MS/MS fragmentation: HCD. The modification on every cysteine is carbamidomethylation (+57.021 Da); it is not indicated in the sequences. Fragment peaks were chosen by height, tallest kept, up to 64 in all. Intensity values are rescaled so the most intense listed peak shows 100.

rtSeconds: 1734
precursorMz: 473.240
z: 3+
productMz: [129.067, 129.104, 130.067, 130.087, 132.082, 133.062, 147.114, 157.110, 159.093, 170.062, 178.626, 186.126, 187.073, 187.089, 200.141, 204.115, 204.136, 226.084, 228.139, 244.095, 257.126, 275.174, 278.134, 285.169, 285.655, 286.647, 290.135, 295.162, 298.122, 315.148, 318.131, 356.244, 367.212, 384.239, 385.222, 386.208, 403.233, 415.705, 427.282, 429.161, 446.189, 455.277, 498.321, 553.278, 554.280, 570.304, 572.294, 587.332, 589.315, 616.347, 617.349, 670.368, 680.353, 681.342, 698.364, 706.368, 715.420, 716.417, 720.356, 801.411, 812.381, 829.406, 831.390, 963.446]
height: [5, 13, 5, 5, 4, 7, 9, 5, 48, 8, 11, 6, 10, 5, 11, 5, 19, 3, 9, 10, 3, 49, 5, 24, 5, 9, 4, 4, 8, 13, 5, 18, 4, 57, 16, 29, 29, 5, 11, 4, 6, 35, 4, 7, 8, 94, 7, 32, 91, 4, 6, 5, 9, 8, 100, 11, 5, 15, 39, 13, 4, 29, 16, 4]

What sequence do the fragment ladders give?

Precursor: m/z 473.240; charge: 3+; neutral mass: 1416.698 Da.

y ladder, read from the C-terminal end, beginning with water plus a proton (19.018):
y1 147.114: +128.096 = K
y2 204.136: +57.022 = G
y3 275.174: +71.038 = A
y4 403.233: +128.059 = Q
y5 589.315: +186.082 = W
y6 720.356: +131.041 = M
y8 963.446: +243.090 = tentatively D + Q, or E + N, or G + W, order unknown
What remains between the final y ion and the whole peptide (MH+)? 454.26 = a gap that this step does not resolve

b ions in order from the N-terminus, measured from a proton (1.007):
b2 285.169: +284.162 = tentatively Q + R, order unknown
b3 384.239: +99.070 = V
b4 455.277: +71.038 = A
b5 570.304: +115.027 = D
b6 698.364: +128.060 = Q
b7 829.406: +131.042 = M

From these steps alone: [284.162]VADQMWQAGK.

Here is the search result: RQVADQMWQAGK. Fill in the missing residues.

284.162 = RQ (calculated 284.160)
Peptide mass: 1416.693 Da (calculated).

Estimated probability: 90%
Peak assignments: 147.11 = y1 | 204.14 = y2 | 275.17 = y3 | 403.23 = y4 | 589.32 = y5 | 295.16 = y5^2 | 720.36 = y6 | 963.45 = y8 | 285.17 = b2 | 384.24 = b3 | 455.28 = b4 | 228.14 = b4^2 | 570.30 = b5 | 285.66 = b5^2 | 698.36 = b6 | 829.41 = b7 | 129.10 = y1-18 | 130.09 = y1-17 | 186.13 = y2-18 | 385.22 = y4-18 | 386.21 = y4-17 | 572.29 = y5-17 | 286.65 = y5-17^2 | 831.39 = y7-17 | 367.21 = b3-17 | 553.28 = b5-17 | 680.35 = b6-18 | 681.34 = b6-17 | 812.38 = b7-17 | 356.24 = a3 | 427.28 = a4 | 670.37 = a6 | 801.41 = a7 | 129.07 = internal AG | 187.07 = internal AD | 244.10 = internal DQ | 257.13 = internal QAG | 290.14 = internal MW-28 | 315.15 = internal WQ | 318.13 = internal MW | 446.19 = internal QMW | 159.09 = immonium W